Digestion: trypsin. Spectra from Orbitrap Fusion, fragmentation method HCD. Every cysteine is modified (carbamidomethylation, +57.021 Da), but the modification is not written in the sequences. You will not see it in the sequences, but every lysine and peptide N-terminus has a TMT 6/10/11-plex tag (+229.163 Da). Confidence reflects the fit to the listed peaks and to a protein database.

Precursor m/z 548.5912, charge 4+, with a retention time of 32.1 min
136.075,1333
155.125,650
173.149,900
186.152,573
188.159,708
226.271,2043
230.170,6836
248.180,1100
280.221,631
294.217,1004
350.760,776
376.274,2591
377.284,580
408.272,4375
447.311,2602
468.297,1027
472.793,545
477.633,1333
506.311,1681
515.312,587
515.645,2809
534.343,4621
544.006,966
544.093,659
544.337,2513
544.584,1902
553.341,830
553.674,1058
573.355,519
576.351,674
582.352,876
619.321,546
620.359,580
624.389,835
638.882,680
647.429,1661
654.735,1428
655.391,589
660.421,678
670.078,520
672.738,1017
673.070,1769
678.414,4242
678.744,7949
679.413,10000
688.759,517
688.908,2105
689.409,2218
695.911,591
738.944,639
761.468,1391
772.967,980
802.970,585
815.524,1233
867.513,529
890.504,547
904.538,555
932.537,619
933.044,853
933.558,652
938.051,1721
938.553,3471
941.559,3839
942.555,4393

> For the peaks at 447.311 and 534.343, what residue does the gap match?
Gap: 87.032 | Match: serine (S) | Residue mass: 87.032

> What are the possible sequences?
1. KLDEKENLSAK (prob. 99%)

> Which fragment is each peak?
* 376.274 = y1
* 447.311 = y2
* 534.343 = y3
* 647.429 = y4
* 761.468 = y5
* 890.504 = y6
* 624.389 = y7^2
* 688.908 = y8^2
* 802.970 = y10^2
* 294.217 = b1^2
* 350.760 = b2^2
* 408.272 = b3^2
* 472.793 = b4^2
* 477.633 = b6^3
* 772.967 = b7^2
* 515.645 = b7^3
* 553.341 = b8^3
* 582.352 = b9^3
* 544.093 = precursor-18^4
* 544.337 = precursor-17^4
* 230.170 = tag ion
* 544.584 = precursor-17^4+i
* 553.674 = b8^3+i
* 689.409 = y8^2+i

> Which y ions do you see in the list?
y1, y2, y3, y4, y5, y6, y7, y8 and y10.

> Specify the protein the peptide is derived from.
SUMO-activating enzyme subunit 2 (UBA2, Q9UBT2), residues 613 to 623.

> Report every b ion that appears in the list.
b1, b2, b3, b4, b6, b7, b8 and b9.

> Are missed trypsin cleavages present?
missed=2; after K1 and K5.